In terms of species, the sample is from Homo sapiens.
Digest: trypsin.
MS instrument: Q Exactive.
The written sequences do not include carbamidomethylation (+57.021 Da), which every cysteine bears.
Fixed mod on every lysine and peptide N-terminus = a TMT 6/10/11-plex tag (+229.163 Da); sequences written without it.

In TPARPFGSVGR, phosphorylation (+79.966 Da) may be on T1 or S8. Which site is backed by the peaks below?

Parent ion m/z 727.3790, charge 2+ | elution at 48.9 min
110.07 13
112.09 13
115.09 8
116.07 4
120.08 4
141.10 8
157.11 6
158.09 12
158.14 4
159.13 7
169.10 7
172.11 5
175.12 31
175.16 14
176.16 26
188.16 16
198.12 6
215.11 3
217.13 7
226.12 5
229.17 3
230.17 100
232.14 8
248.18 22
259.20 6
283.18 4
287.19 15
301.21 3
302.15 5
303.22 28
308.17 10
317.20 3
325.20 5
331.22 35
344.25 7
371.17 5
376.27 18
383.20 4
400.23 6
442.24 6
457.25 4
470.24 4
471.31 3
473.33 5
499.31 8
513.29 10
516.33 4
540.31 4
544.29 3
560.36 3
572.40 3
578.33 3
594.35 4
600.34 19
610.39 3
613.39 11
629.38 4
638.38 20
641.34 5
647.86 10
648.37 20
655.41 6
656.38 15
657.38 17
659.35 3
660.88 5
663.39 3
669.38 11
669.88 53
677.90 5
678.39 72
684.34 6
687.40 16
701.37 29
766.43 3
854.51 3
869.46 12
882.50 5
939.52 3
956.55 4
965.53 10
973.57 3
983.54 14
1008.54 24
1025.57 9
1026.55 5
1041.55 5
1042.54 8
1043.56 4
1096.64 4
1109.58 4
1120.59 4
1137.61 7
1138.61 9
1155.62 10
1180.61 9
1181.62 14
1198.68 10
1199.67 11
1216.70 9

Ion evidence (b1 at 331.22, b3 at 499.31 and b4 at 655.41) fits S8, not T1. S8 is the site: TPARPFGS[Phospho]VGR.

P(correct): 99%
Annotated peaks:
m/z 112.09: imm(R-NH3)
m/z 120.08: imm(F)
m/z 157.11: y1-H2O
m/z 158.09: y1-NH3
m/z 175.12: y1
m/z 215.11: y2-NH3
m/z 230.17: intact tag
m/z 232.14: y2
m/z 302.15: int PFG
m/z 303.22: a1
m/z 325.20: int PAR
m/z 331.22: b1
m/z 400.23: y4-H3PO4
m/z 457.25: y5-H3PO4
m/z 471.31: a3
m/z 499.31: b3
m/z 513.29: b8-H3PO4 2+
m/z 638.38: b4-NH3
m/z 655.41: b4
m/z 678.39: parent-H3PO4 2+
m/z 701.37: y7-H3PO4
m/z 882.50: b6-NH3
m/z 939.52: b7-NH3
m/z 956.55: b7
m/z 1025.57: b8-H3PO4